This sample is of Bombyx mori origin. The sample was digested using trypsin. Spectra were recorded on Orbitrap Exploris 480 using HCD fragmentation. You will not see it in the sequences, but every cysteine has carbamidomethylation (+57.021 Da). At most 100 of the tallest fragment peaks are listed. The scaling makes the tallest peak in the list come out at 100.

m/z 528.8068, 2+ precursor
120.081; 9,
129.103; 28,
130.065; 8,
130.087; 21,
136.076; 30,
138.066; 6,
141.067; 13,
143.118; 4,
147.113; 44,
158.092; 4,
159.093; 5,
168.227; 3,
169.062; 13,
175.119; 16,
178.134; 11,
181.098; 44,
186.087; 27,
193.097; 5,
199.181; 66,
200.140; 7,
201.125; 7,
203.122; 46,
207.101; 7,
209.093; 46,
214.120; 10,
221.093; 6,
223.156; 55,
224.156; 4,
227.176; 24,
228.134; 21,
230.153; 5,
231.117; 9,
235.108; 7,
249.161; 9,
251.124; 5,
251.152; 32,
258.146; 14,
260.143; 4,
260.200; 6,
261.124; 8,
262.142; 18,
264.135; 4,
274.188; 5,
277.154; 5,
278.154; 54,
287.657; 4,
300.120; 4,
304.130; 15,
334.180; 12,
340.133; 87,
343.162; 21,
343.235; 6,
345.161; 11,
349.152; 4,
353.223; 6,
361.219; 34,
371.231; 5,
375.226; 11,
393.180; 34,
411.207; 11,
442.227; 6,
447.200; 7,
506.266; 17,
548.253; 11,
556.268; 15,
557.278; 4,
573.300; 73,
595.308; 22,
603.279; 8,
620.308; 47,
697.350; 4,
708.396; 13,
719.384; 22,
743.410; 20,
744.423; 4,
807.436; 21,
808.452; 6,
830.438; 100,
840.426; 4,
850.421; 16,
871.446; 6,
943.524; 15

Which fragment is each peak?
175.119: y1 +R
274.188: y2 +V
361.219: y3 +S
573.300: y5 +PD
743.410: y7 +GI
830.438: y8 +S
943.524: y9 +L
227.176: b2 +IL
371.231: b4 +SG
158.092: y1-NH3
556.268: y5-NH3
353.223: b4-H2O
199.181: a2
343.235: a4
258.146: int. LSG
300.120: int. PDS

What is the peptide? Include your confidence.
{"ILSGIPDSVR": 0.99}
Another precursor seems to contribute: ANYLGYIDK, charge 2, m/z 528.77; its peaks: y1 147.113, b2 186.087, y2 262.142, b3 349.152, y3 375.226, y5 595.308, y6 708.396